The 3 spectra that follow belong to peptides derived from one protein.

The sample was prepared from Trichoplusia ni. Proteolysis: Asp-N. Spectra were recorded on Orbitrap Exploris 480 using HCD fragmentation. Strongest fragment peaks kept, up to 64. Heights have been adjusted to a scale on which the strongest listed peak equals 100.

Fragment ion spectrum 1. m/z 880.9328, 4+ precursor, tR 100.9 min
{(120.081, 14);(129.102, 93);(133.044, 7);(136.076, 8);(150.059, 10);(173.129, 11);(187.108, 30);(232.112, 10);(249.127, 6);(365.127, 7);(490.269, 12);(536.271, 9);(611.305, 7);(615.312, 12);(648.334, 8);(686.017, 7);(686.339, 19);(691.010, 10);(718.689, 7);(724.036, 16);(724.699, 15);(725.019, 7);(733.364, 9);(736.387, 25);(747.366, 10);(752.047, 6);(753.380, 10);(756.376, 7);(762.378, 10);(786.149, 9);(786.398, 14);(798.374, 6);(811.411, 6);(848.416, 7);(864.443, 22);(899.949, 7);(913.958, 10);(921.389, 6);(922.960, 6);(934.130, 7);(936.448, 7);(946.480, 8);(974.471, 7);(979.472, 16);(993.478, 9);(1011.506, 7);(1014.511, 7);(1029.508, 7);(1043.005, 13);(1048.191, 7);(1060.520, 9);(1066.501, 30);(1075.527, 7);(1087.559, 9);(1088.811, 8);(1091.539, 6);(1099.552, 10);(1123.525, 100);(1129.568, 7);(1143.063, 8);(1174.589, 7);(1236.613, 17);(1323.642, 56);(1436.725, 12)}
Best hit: DVKFFENRANGQSKGFC(cam)VISLGSDQSIRMVM (almost certain)
Fragment ions: 120.081: imm. F | 133.044: imm. C(cam) | 150.059: y(1) | 187.108: a(2) | 249.127: y(2) | 365.127: int GFC(cam) | 490.269: b(4) | 536.271: y(4) | 611.305: b(10)^2 | 733.364: b(19)^3 | 736.387: y(6) | 747.366: b(13)^2 | 762.378: b(20)^3 | 811.411: b(14)^2 | 848.416: y(15)^2 | 864.443: y(7) | 979.472: y(8) | 993.478: b(17)^2 | 1014.511: y(18)^2 | 1043.005: b(18)^2 | 1066.501: y(9) | 1091.539: b(29)^3 | 1099.552: b(19)^2 | 1123.525: y(10) | 1143.063: b(20)^2 | 1236.613: y(11) | 1323.642: y(12) | 1436.725: y(13)

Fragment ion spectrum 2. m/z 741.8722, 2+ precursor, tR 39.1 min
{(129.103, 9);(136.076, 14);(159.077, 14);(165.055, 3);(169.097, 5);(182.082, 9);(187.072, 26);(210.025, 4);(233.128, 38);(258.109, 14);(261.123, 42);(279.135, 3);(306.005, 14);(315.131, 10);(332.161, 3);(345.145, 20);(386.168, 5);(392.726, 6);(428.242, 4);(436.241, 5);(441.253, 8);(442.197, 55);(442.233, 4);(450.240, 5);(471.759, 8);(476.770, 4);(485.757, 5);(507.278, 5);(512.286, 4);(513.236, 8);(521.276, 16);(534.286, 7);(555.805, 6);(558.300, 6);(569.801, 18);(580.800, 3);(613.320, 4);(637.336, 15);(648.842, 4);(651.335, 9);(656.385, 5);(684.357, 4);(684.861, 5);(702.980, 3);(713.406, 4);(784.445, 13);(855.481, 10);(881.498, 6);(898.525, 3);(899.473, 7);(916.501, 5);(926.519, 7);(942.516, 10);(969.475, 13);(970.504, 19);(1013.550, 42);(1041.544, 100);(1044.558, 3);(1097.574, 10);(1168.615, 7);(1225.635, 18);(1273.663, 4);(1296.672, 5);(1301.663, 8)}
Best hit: DAAGAKSRAAAAPYY (almost certain)
Fragment ions: 136.076: imm. Y | 159.077: a(2) | 169.097: int AP | 182.082: y(1) | 187.072: b(2) | 233.128: int PY-CO | 258.109: b(3) | 261.123: int PY | 315.131: b(4) | 332.161: int APY | 345.145: y(2) | 386.168: b(5) | 442.197: y(3) | 450.240: b(10)^2 | 485.757: b(11)^2 | 513.236: y(4) | 521.276: b(12)^2 | 569.801: b(13)^2 | 613.320: y(12)^2 | 648.842: y(13)^2 | 651.335: b(14)^2 | 684.357: y(14)^2 | 684.861: y(14)^2 M+1 | 899.473: b(10) | 942.516: a(11) | 969.475: y(9) | 970.504: b(11) | 1013.550: a(12) | 1041.544: b(12) | 1097.574: y(10) | 1168.615: y(11) | 1225.635: y(12) | 1273.663: a(14) | 1296.672: y(13) | 1301.663: b(14)

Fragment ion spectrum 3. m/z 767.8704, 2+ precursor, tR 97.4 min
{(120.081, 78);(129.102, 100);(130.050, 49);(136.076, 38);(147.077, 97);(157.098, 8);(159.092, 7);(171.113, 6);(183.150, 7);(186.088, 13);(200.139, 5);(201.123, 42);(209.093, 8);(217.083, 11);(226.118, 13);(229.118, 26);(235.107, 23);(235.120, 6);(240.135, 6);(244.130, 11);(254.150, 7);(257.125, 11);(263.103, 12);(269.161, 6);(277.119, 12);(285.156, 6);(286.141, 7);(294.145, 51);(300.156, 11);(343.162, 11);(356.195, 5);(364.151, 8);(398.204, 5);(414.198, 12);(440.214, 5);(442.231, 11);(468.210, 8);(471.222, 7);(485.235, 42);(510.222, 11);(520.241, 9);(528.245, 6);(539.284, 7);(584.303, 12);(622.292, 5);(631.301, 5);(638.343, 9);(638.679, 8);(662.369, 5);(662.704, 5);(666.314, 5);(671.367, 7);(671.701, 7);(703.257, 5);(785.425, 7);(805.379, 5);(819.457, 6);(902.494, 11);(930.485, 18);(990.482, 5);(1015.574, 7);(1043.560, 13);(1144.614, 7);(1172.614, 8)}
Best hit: DIANAVGDIGVTDFQ (almost certain)
Fragment ions: 120.081: imm. F | 129.102: int VG-CO | 130.050: y(1)-NH3 | 147.077: y(1) | 157.098: int VG | 171.113: int AV | 186.088: int AN | 201.123: a(2) | 217.083: int TD | 229.118: b(2) | 235.107: int DF-CO | 257.125: int ANA | 263.103: int DF | 277.119: y(2)-NH3 | 285.156: int NAV | 286.141: int GDI | 294.145: y(2) | 300.156: b(3) | 343.162: int AVGD | 356.195: int ANAV | 364.151: int TDF | 414.198: b(4) | 468.210: b(5)-NH3 | 485.235: b(5) | 510.222: y(4) | 584.303: b(6) | 666.314: y(6)

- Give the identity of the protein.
  Cleavage and polyadenylation specificity factor subunit 6 (LOC113500207, A0A7E5W943).

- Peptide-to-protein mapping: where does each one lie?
  DIANAVGDIGVTDFQ (99-113), DVKFFENRANGQSKGFCVISLGSDQSIRMVM (114-144), DAAGAKSRAAAAPYY (704-718).

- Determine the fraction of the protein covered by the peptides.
  Of 745 residues, they cover 61 (8%).